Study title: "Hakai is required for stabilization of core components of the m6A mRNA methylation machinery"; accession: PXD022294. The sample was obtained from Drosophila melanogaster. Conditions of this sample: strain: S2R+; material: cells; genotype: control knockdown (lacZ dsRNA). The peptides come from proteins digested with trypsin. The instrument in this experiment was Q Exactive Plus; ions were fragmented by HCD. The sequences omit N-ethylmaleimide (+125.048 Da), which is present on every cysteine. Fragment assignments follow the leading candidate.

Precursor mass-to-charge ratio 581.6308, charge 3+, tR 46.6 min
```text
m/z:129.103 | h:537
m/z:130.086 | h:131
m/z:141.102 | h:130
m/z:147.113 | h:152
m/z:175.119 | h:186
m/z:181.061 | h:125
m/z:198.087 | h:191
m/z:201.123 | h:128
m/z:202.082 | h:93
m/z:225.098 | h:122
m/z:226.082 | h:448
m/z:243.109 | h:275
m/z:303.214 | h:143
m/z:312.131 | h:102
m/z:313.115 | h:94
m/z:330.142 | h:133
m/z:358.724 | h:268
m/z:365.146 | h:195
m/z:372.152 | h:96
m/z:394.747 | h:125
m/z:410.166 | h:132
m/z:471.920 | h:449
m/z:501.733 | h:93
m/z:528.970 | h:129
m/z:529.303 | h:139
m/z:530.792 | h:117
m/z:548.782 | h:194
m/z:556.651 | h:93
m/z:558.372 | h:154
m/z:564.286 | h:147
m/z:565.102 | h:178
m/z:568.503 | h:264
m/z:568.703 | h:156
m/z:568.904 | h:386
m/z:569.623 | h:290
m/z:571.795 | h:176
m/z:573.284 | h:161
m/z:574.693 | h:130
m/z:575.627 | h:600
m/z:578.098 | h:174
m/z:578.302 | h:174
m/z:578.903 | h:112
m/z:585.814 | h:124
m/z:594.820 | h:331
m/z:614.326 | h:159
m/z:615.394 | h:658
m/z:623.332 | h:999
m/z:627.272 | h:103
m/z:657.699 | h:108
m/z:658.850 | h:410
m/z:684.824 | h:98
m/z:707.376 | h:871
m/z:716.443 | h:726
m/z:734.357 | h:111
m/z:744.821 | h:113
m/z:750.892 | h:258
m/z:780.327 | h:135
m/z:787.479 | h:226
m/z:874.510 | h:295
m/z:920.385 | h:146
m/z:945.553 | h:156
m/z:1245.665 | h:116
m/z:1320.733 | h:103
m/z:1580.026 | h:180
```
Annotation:
623.332,y14²⁺
707.376,y16²⁺
716.443,y7
615.394,y6
575.627,p-H2O³⁺
129.103,y1-H2O
471.920,y16³⁺
226.082,b2-NH3
658.850,y15²⁺
594.820,y13²⁺
874.510,y9
243.109,b2
358.724,y7²⁺
750.892,y17²⁺
787.479,y8
614.326,y14-H2O²⁺
945.553,y10
558.372,y5
147.113,y1
303.214,y2
780.327,b9-H2O
330.142,b3
410.166,b4-NH3
130.086,y1-NH3
585.814,y13-H2O²⁺
225.098,b2-H2O
530.792,y11²⁺
1245.665,y14
312.131,b3-H2O
313.115,b3-NH3
202.082,int(NS)
Sequences that fit:
* QNSPAGGADASATGGVVRK (99%)
Calculated monoisotopic mass: 1741.8707 Da; Precursor mass error: -0.1 ppm; Share of listed intensity explained: 65%; Bond coverage: 14 of 18; Observed mass: 1741.871 Da; Residues the ladder does not order: Q1-N2, G7-A8, G15-V17